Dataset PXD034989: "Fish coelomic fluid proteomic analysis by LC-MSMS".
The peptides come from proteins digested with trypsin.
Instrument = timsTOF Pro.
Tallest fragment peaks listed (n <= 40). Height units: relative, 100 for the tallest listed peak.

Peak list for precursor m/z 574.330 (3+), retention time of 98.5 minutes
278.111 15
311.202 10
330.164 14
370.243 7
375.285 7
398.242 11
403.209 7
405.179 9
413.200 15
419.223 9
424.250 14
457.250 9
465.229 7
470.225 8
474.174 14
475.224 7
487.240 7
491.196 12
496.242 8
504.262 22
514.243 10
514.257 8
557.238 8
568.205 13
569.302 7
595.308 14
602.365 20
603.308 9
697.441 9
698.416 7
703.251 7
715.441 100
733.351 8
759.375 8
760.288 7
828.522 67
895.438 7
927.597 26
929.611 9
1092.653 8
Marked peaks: 602.37 (y5) | 715.44 (y6) | 828.52 (y7) | 927.60 (y8) | 330.16 (b3) | 370.24 (y3-NH3) | 697.44 (y6-H2O) | 698.42 (y6-NH3) | 413.20 (b4-H2O) | 514.26 (b5-H2O) | 465.23 (internal TTVY)
Sequences that fit:
1) TVETTVYVLLNTLVR (prob. 90%)
Molecular formula: C78H133N19O24 | Intensity explained: 50% | Bond coverage: 5 of 14 | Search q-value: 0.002 | Precursor neutral mass: 1719.968 Da